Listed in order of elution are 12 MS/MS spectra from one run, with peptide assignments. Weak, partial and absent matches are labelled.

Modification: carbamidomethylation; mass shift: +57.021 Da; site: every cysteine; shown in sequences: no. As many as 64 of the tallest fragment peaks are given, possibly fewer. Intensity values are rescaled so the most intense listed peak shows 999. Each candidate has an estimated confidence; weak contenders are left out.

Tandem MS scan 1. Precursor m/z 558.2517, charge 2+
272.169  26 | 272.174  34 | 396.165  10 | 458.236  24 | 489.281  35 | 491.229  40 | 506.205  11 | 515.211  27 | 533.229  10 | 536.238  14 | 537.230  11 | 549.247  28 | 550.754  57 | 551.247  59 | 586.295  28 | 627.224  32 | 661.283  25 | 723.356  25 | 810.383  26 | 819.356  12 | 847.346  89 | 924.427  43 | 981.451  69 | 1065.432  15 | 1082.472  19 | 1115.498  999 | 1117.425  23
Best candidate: unidentified
Precursor neutral mass: 1114.489 Da

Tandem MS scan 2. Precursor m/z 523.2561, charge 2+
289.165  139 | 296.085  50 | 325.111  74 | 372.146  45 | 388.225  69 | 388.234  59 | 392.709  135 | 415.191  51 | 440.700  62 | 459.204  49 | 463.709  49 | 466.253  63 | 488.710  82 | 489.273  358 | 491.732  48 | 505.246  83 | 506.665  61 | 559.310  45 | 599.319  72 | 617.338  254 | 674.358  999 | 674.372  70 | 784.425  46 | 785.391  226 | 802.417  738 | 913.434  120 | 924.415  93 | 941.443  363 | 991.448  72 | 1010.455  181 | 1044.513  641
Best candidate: NEQGQTVNR
Match probability: 0.99
Precursor neutral mass: 1044.498 Da; Order not fixed by the main ion series: N1-E2, N8-R9
Identified fragments: 289.165 (y2); 372.146 (b3); 388.234 (y3); 392.709 (y7-H2O 2+); 415.191 (QGQT internal); 489.273 (y4); 599.319 (y5-H2O); 617.338 (y5); 674.358 (y6); 785.391 (y7-NH3); 802.417 (y7); 913.434 (y8-H2O)

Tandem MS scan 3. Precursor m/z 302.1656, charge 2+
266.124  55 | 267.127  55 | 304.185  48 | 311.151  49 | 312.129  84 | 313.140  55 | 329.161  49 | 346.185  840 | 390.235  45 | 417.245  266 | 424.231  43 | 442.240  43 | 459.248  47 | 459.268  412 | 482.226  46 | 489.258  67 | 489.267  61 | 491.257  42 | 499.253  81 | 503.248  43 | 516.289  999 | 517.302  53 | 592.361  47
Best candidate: unassigned
Precursor neutral mass: 602.317 Da

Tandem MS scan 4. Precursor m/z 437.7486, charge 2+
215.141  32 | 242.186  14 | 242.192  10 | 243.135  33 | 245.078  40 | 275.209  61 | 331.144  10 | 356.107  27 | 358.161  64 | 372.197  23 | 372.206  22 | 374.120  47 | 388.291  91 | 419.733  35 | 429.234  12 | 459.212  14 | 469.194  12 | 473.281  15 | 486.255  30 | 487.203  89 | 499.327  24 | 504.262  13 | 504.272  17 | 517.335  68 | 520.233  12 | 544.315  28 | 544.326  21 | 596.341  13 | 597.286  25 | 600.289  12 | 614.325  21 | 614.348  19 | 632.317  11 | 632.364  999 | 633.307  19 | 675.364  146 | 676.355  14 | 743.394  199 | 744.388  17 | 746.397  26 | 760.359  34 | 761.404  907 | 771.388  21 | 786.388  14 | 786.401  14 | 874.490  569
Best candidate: LEDELKK
Match probability: 0.90
Precursor neutral mass: 873.483 Da; Order not fixed by the main ion series: none
Identified fragments: 215.141 (a2); 242.186 (LK internal); 243.135 (b2); 245.078 (ED internal); 275.209 (y2); 356.107 (EDE-H2O internal); 358.161 (b3); 372.197 (y6-H2O 2+); 374.120 (EDE internal); 388.291 (y3); 429.234 (precursor-NH3 2+); 459.212 (a4); 469.194 (b4-H2O); 486.255 (DELK internal); 487.203 (b4); 499.327 (y4-H2O); 517.335 (y4); 600.289 (b5); 614.348 (y5-H2O); 632.364 (y5); 743.394 (y6-H2O); 744.388 (y6-NH3); 761.404 (y6); 874.490 (precursor)

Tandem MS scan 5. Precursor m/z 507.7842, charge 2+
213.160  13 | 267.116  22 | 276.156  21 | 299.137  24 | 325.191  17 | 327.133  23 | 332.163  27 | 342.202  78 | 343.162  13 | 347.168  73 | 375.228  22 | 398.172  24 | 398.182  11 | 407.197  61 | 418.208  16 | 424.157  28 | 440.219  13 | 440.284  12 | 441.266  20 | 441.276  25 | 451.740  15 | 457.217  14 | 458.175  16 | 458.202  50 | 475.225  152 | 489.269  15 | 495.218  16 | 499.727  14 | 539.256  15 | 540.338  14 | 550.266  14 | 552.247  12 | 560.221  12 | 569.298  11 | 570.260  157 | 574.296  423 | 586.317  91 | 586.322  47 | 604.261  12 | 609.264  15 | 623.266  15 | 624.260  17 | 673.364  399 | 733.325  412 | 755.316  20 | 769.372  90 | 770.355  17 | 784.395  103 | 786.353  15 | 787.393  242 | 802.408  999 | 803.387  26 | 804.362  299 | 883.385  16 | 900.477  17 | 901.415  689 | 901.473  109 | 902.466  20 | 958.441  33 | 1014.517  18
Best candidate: LVEVVQGDR
Match probability: 0.98
Precursor neutral mass: 1013.554 Da; Order not fixed by the main ion series: G7-R9
Identified fragments: 213.160 (b2); 342.202 (b3); 347.168 (y3); 441.266 (b4); 457.217 (y4-H2O); 458.202 (y4-NH3); 475.225 (y4); 540.338 (b5); 574.296 (y5); 673.364 (y6); 784.395 (y7-H2O); 802.408 (y7); 901.473 (y8)
Likely interfering peptide: GGPAYYMEK (2+, m/z 508.23): 276.156 (y2); 407.197 (y3); 570.260 (y4); 609.264 (b6); 733.325 (y5); 804.362 (y6); 901.415 (y7)

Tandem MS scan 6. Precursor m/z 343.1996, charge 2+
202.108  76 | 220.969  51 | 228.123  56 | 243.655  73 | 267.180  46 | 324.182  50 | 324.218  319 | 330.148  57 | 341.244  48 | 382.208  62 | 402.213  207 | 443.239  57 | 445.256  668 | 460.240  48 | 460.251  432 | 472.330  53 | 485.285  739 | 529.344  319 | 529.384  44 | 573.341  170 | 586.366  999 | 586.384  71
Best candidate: no confident match
Precursor neutral mass: 684.385 Da

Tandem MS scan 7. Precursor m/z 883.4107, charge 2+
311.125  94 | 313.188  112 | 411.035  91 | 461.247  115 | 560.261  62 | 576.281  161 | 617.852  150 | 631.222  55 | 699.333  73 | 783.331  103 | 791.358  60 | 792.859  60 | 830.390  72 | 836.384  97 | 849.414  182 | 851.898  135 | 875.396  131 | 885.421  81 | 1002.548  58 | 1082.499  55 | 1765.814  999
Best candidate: AIQQAM(+15.99)EETATDWQK
Match probability: 0.90
Precursor neutral mass: 1764.807 Da; Order not fixed by the main ion series: A1-I2, Q4-E8, T9-T11, W13-K15
Identified fragments: 313.188 (b3); 461.247 (y3); 576.281 (y4); 791.358 (y13 2+); 849.414 (y7); 1765.814 (precursor)

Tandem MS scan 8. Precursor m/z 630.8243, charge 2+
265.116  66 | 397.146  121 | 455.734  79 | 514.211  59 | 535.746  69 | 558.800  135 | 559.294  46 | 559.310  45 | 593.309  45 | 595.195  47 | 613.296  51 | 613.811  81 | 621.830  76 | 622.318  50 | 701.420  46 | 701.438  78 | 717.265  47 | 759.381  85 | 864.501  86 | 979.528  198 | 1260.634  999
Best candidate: GSHDYSVINLR
Match probability: 0.90
Precursor neutral mass: 1259.634 Da; Order not fixed by the main ion series: G1-S2, S6-R11
Identified fragments: 397.146 (b4); 558.800 (y9 2+); 593.309 (y10-H2O 2+); 621.830 (precursor-H2O 2+); 622.318 (precursor-NH3 2+); 701.438 (y6); 864.501 (y7); 979.528 (y8)

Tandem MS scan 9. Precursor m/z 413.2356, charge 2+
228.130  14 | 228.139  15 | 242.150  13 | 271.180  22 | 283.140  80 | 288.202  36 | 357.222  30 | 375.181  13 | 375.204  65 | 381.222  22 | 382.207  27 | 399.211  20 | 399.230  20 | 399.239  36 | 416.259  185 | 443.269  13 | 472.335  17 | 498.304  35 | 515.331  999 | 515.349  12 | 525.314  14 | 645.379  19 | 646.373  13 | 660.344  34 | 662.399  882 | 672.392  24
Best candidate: YFAGVIR
Match probability: 0.60
Precursor neutral mass: 824.457 Da
Identified fragments: 271.180 (y2-NH3); 283.140 (a2); 288.202 (y2); 375.204 (FAGV internal); 498.304 (y5-NH3); 515.331 (y5); 645.379 (y6-NH3); 662.399 (y6)

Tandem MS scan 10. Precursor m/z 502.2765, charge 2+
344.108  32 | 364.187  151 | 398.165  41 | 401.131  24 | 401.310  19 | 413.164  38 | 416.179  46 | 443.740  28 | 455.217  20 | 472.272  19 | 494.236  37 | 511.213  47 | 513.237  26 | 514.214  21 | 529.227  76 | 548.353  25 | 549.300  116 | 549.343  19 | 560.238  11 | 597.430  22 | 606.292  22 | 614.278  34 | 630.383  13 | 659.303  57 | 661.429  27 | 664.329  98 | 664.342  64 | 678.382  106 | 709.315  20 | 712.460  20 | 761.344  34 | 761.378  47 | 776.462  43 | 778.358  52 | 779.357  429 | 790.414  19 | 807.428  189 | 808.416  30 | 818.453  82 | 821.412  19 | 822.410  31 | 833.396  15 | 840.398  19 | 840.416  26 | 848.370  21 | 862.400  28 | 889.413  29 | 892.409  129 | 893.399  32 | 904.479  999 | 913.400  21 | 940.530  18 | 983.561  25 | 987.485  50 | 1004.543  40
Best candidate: VPEEVFGVK
Match probability: 0.50
Precursor neutral mass: 1002.538 Da
Identified fragments: 443.740 (y8-H2O 2+); 455.217 (b4); 549.343 (y5); 659.303 (PEEVFG internal); 678.382 (y6); 807.428 (y7); 904.479 (y8)

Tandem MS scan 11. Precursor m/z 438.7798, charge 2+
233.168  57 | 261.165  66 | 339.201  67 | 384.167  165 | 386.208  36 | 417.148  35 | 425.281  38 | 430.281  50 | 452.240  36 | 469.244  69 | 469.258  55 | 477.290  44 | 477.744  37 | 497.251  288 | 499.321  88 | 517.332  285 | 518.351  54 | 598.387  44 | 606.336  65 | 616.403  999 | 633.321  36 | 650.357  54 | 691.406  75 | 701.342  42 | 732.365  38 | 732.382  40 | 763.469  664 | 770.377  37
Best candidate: none found
Precursor neutral mass: 875.545 Da

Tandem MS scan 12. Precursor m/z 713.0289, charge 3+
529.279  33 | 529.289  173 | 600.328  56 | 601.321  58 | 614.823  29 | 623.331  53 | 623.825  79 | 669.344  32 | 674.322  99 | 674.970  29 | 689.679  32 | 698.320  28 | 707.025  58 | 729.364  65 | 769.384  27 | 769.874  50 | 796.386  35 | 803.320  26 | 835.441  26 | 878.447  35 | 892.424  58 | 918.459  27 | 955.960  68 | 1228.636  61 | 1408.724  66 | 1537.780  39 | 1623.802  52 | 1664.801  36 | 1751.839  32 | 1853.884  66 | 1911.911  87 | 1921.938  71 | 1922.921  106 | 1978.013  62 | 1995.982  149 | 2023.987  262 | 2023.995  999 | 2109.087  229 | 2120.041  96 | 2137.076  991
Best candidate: no peptide assigned
Precursor neutral mass: 2136.065 Da

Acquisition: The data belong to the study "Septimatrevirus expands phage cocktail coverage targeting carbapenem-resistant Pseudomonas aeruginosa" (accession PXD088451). Digested with trypsin. Which instrument? timsTOF HT.